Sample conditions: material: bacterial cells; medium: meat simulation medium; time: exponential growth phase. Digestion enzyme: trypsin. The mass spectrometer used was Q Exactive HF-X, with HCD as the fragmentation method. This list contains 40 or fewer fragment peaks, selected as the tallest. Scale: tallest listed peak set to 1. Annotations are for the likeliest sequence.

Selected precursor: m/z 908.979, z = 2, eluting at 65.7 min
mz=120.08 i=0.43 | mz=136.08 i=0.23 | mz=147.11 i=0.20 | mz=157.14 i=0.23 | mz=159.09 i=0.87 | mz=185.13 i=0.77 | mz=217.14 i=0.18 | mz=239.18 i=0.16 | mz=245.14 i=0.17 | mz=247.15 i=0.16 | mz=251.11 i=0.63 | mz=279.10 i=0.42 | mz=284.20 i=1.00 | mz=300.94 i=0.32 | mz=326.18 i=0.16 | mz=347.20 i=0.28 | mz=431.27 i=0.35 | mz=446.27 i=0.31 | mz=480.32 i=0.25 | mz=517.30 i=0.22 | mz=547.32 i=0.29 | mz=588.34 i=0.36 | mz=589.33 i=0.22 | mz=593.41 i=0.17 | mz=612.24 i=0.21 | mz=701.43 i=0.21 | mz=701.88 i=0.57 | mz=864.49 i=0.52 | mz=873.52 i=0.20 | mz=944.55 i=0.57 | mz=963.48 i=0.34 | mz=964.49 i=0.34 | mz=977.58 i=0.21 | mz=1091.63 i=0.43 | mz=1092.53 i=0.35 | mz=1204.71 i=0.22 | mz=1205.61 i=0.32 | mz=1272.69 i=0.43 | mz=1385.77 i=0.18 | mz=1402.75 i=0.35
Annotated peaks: {"147.11": "y1", "446.27": "y4", "517.30": "y5", "588.34": "y6", "701.43": "y7", "864.49": "y8", "977.58": "y9", "1091.63": "y10", "1204.71": "y11", "279.10": "b2", "612.24": "b5", "251.11": "a2", "120.08": "Imm-F", "136.08": "Imm-Y"}
ID: DYFDALNIYIAAGELK picked at isotope +1
Chance of being right: 0.90
Formula: C85H126N18O26
Probable co-eluting peptide: IAVLTLIEGTTDEEIAK/2 at m/z 908.51, with b2 185.13, b3 284.20, y5 589.33, y9 963.48, y11 1205.61